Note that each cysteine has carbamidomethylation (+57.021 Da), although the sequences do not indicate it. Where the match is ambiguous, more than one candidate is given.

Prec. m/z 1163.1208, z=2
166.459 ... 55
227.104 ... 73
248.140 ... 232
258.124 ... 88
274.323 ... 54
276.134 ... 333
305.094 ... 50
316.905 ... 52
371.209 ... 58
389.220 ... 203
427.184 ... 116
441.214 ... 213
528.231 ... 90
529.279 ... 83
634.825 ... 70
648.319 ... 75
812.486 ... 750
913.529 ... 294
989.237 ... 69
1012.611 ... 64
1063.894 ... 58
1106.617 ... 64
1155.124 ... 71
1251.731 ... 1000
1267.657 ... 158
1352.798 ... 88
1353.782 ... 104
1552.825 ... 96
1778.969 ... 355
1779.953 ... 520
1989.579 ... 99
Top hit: QFISAPEAETPAAVTPNIELVK
Certainty: strong, 90%
Lower-ranked matches: none
Precursor mass error: +0.3 ppm
Matched intensity: 68%
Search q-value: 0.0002
From protein: Eukaryotic translation initiation factor 4 gamma 3 isoform X1 (LOC113495640, A0A7E5VPR5)
Species: Trichoplusia ni
Order not fixed by the main ion series: Q1-F2, S4-A5, P6-E9, P11-A13, P16-K22
Fragment assignments:
1251.731,y12
812.486,y7
1778.969,y17
276.134,b2
913.529,y8
248.140,a2
389.220,b3
427.184,int PEAE
528.231,int PEAET
258.124,b2-18
1352.798,y13
529.279,b5-18
227.104,int PE
1012.611,y9
371.209,b3-18

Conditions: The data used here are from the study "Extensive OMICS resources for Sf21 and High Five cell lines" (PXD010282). Species in the dataset: Spodoptera frugiperda and Trichoplusia ni. Sample conditions: strain: High Five; material: cells; extract: tryptic peptides, high pH reversed-phase prefractionated; method: MaxQuant Andromeda peak list, HCD FTMS. Enzyme used for proteolysis: trypsin. Fragment m/z values are singly charged equivalents where a charge could be assigned, and as recorded otherwise.